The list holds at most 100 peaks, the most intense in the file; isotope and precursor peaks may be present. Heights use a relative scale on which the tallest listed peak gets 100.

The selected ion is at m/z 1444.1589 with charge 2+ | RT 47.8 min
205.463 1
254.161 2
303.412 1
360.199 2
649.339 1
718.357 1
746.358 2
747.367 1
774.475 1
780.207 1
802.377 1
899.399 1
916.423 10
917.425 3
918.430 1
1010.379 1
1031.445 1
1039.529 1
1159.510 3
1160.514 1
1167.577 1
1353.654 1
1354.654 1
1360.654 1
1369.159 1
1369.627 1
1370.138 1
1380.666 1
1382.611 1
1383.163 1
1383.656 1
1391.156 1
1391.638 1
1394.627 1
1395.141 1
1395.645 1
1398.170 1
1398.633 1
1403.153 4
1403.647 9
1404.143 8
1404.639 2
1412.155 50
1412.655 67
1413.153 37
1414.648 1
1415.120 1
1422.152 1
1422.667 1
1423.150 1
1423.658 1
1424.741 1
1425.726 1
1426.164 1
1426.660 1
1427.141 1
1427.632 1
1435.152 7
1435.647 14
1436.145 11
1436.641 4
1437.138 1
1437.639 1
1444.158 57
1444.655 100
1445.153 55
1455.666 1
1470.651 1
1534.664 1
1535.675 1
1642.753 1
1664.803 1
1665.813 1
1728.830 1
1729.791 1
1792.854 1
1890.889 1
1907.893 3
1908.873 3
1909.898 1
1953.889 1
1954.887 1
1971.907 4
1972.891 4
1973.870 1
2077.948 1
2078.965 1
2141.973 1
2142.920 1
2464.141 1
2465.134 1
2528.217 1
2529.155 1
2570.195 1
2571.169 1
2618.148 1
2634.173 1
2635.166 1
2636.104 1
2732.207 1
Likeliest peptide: RPQYSNPPVQGEVM(+15.99)EGADNQGAGEQGR
P(correct): 60%
Other candidates: other (40%)
Peak assignments: 254.161 b2, 360.199 y3, 718.357 b13-NH3(2+), 746.358 b6, 747.367 b6 13C, 802.377 y8, 899.399 y9-NH3, 916.423 y9, 917.425 y9 13C, 918.430 y9 13C2, 1031.445 y10, 1039.529 b9, 1159.510 y12, 1160.514 y12 13C, 1353.654 b12, 1354.654 b12 13C, 1412.155 p-CH4SO(2+), 1412.655 p-CH4SO(2+) 13C, 1413.153 p-CH4SO(2+) 13C2, 1435.152 p-H2O(2+), 1435.647 p-NH3(2+), 1436.145 p-NH3(2+) 13C, 1436.641 p-NH3(2+) 13C2, 1437.138 p-NH3(2+) 13C3, 1444.158 p(2+), 1444.655 p(2+) 13C, 1445.153 p(2+) 13C2, 1470.651 y15-CH4SO, 1534.664 y15, 1535.675 y15 13C, 1664.803 b15-CH4SO, 1665.813 b15-CH4SO 13C, 1792.854 b17-CH4SO, 1907.893 b18-CH4SO, 1953.889 b18-H2O, 1954.887 b18-H2O 13C, 2077.948 y21-CH4SO, 2078.965 y21-CH4SO 13C, 2634.173 y25, 2635.166 y25 13C

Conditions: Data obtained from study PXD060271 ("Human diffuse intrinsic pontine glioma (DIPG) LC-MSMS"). Source organism: Homo sapiens. Experimental condition: material: cells; extract: anti-Flag immunoprecipitation. Proteins were cut into peptides with trypsin. The mass spectrometer used was Q Exactive HF, with HCD as the fragmentation method.